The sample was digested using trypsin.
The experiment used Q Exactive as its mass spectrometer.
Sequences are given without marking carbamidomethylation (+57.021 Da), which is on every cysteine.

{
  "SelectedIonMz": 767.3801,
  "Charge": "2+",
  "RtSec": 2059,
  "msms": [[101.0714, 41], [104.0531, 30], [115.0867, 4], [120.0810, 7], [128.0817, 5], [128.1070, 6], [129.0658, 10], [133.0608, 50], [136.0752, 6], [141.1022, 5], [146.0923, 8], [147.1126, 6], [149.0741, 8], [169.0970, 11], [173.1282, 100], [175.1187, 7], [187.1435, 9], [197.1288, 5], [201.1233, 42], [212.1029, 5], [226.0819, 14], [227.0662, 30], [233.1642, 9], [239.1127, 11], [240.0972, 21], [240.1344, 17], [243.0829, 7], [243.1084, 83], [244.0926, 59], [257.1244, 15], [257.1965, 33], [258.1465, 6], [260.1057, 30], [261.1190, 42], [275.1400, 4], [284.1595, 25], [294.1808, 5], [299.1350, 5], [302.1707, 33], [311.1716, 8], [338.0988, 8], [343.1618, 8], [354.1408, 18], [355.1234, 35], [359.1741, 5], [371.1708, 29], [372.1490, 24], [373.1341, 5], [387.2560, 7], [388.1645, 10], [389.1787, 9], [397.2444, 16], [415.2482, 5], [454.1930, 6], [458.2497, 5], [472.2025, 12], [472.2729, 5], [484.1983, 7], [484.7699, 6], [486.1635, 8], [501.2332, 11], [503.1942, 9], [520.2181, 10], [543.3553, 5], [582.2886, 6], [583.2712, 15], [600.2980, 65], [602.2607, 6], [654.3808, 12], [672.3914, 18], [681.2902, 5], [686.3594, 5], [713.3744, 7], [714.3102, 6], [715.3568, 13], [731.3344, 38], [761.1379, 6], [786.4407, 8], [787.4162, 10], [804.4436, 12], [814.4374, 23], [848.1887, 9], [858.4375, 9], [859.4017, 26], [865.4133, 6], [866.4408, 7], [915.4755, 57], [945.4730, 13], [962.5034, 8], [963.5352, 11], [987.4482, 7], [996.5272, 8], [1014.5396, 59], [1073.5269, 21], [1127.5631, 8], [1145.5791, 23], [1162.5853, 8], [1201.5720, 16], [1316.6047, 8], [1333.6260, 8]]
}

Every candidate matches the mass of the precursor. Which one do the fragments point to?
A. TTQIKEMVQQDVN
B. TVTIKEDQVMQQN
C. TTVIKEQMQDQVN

(B)
Matched b and y ions per candidate: 1 for A, 15 for B and 5 for C.

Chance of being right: 99%
Peak labels: 173.13 a(2) | 243.11 y(2)-H2O | 244.09 y(2)-NH3 | 1014.54 b(9) | 915.48 b(8) | 133.06 y(1) | 261.12 y(2) | 201.12 b(2) | 101.07 immonium Q | 355.12 int(EDQ-H2O) | 302.17 b(3) | 260.11 int(MQ) | 104.05 immonium M | 284.16 b(3)-H2O | 372.15 y(3)-NH3 | 1145.58 b(10) | 672.39 b(6) | 240.13 int(KE-H2O) | 397.24 b(4)-H2O | 257.12 int(QQ) | 654.38 b(6)-H2O | 472.20 int(EDQV) | 501.23 int(KEDQ) | 787.42 b(7) | 520.22 y(4) | 388.16 int(MQQ) | 503.19 y(4)-NH3 | 389.18 y(3) | 1127.56 b(10)-H2O | 343.16 int(DQV) | 1316.60 y(11)-NH3 | 1333.63 y(11) | 996.53 b(9)-H2O | 602.26 y(5)-NH3 | 258.15 int(KE) | 359.17 int(QVM) | 373.13 int(EDQ) | 472.27 int(TIKE) | 458.25 b(8) 2+ | 543.36 b(5) | 415.25 b(4)